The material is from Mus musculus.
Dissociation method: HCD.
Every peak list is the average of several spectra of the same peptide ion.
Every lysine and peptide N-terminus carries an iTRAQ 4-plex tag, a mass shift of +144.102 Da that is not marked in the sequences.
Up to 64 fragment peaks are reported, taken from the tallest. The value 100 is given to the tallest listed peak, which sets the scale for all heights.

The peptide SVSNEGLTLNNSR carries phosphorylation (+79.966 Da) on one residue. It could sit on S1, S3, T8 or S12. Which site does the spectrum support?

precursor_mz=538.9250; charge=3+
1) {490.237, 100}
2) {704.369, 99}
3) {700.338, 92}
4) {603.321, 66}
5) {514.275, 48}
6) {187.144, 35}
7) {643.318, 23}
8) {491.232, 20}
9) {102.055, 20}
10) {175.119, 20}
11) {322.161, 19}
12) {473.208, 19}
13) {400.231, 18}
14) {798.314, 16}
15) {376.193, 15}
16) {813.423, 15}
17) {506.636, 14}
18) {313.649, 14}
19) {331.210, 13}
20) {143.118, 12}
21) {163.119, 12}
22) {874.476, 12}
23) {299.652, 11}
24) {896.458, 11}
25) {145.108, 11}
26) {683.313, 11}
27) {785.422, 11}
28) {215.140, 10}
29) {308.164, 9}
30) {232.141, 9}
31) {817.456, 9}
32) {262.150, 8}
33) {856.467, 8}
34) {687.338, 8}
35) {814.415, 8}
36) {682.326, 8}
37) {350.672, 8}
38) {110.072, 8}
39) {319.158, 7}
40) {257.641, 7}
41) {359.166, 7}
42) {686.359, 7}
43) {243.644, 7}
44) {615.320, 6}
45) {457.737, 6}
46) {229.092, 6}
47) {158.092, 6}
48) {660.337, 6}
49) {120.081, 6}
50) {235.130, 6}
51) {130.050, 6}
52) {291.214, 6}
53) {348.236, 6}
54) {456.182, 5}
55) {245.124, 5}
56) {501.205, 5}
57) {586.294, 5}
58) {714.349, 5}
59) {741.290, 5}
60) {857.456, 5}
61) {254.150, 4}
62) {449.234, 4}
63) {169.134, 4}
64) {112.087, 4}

The modified site is S3, giving SVS[Phospho]NEGLTLNNSR. The site that agrees with b_1+ at 232.141 and b_2+ at 331.210 is S3 and not S1. Supporting ion data: y_6+ at 704.369, b_6+ at 798.314 and y_8+ at 874.476. Fit: S3, not T8. Checked against y_4+ at 490.237, y_5+ at 603.321 and y_6+ at 704.369: S3 fits, no fit for S12.

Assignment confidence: confident, 99%
Interpreted peaks:
175.12 → y_1+
262.15 → y_2+
376.19 → y_3+
490.24 → y_4+
603.32 → y_5+
704.37 → y_6+
817.46 → y_7+
874.48 → y_8+
232.14 → b_1+
331.21 → b_2+
741.29 → b_5+
798.31 → b_6+
158.09 → y_1-NH3+
245.12 → y_2-NH3+
359.17 → y_3-NH3+
473.21 → y_4-NH3+
586.29 → y_5-NH3+
686.36 → y_6-H2O+
687.34 → y_6-NH3+
856.47 → y_8-H2O+
857.46 → y_8-NH3+
683.31 → y_12-H2O++
400.23 → b_3-H3PO4+
514.28 → b_4-H3PO4+
643.32 → b_5-H3PO4+
700.34 → b_6-H3PO4+
813.42 → b_7-H3PO4+
187.14 → int(LT-CO)
215.14 → int(LT)
229.09 → int(NN)
102.06 → immonium E
112.09 → immonium R-NH3
145.11 → whole tag
491.23 → y_4+ 13C
814.42 → b_7-H3PO4+ 13C